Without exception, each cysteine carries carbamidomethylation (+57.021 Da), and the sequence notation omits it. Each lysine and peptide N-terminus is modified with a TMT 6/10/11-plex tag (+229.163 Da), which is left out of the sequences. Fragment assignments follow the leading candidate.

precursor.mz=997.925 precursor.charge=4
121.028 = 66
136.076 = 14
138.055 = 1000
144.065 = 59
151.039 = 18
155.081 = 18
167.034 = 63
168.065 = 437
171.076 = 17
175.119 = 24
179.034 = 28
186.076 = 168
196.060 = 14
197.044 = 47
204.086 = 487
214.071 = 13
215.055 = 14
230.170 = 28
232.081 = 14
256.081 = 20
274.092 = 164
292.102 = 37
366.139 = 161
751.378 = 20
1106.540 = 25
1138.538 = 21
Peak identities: none made
Candidate: no reliable match
Observed mass: 3987.671 Da

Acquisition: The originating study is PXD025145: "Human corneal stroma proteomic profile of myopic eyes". Species of origin: Homo sapiens. Digested with trypsin. Run on Q Exactive, fragmented with HCD.